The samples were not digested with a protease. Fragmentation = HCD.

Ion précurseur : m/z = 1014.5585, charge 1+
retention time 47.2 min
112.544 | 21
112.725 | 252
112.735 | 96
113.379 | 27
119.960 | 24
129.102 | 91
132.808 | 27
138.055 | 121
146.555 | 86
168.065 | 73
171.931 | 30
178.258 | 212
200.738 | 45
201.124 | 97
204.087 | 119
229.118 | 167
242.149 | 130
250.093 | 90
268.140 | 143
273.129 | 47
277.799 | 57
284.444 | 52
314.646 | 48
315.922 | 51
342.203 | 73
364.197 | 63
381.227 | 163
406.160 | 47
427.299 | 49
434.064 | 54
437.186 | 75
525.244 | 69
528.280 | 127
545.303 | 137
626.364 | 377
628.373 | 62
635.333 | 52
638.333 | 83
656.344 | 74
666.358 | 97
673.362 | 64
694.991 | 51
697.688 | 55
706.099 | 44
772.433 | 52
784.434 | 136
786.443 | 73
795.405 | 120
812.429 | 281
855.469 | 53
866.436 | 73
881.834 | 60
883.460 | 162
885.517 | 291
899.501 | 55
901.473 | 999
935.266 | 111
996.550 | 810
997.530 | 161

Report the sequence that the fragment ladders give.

A neutral mass of 1013.551 Da follows from the precursor at m/z 1014.5585 with charge 1+.

From the C-terminus, the y series, with water plus one proton (19.018) as its origin:
y? 545.303: +526.285 = residues left unassigned
y? 673.362: +128.059 = Q
y? 786.443: +113.081 = L/I
y? 885.517: +99.074 = V
Interval from the last y ion to the full peptide (MH+): 129.04 = E

b series | from N-terminus | start H+ (1.007):
b2 229.118: +228.111 = tentatively D + L/I, or E + V, or M + P, order unknown
b3 342.203: +113.085 = L/I
b5 626.364: +284.161 = tentatively Q + R, order unknown
b? 812.429: +186.065 = tentatively W, or A + D, or E + G, order unknown
b? 883.460: +71.031 = A
Between the last b ion and the whole peptide (MH+ - H2O): 113.09 = L/I

Between the cleavages of b 626.364 and y 545.303, by the precursor mass: 156.10 = R

From these steps alone: EVLQR(186.065 Da)AL. Each L may be isoleucine.

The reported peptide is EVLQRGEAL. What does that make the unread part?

GE accounts for the 186.065 gap (calc. 186.064).
Total: 1013.551 Da calculated, 1013.551 Da from the precursor.

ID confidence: secure
Fragment annotation:
m/z 201.124: a2
m/z 229.118: b2
m/z 242.149: internal-LQ
m/z 342.203: b3
m/z 528.280: y5-NH3
m/z 545.303: y5
m/z 626.364: b5
m/z 656.344: y6-NH3
m/z 666.358: b6-NH3
m/z 673.362: y6
m/z 784.434: a7
m/z 786.443: y7
m/z 795.405: b7-NH3
m/z 812.429: b7
m/z 855.469: a8
m/z 866.436: b8-NH3
m/z 883.460: b8
m/z 885.517: y8
m/z 996.550: prec-H2O
m/z 997.530: prec-NH3